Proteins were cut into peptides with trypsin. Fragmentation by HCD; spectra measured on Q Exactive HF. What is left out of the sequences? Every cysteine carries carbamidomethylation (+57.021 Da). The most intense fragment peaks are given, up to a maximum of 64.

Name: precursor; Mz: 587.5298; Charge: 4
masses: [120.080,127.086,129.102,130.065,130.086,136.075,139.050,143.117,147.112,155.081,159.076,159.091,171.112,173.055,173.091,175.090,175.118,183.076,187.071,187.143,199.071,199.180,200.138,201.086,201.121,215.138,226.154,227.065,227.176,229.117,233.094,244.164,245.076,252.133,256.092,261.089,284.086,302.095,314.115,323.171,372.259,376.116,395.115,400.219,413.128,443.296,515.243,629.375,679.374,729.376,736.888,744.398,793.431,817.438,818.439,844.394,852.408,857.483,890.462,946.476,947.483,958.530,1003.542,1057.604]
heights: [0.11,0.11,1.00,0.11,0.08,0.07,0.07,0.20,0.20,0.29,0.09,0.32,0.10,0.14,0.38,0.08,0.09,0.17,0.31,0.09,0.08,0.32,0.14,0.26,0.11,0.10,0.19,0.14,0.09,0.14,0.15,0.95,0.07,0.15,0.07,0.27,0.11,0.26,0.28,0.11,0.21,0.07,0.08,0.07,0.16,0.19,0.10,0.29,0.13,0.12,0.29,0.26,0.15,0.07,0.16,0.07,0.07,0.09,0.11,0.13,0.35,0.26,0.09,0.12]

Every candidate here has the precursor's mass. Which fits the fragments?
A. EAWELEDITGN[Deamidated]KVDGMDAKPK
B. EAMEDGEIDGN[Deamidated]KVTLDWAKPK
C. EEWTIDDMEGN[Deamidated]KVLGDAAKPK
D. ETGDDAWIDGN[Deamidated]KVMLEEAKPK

Choice B (EAMEDGEIDGN[Deamidated]KVTLDWAKPK).

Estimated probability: 0.95
Assignments: 129.102 (y1-H2O), 244.164 (y2), 173.091 (a2), 159.091 (immonium W), 736.888 (y13²⁺), 629.375 (y5), 314.115 (b3-H2O), 958.530 (y8), 201.086 (b2), 302.095 (internal EDG), 744.398 (y6), 372.259 (y3), 147.112 (y1), 226.154 (y2-H2O), 443.296 (y4), 183.076 (b2-H2O), 793.431 (y14²⁺), 679.374 (y12²⁺), 1057.604 (y9), 284.086 (internal EDG-H2O), 857.483 (y7), 130.086 (y1-NH3), 400.219 (internal GN[Deamidated]KV), 376.116 (internal MED)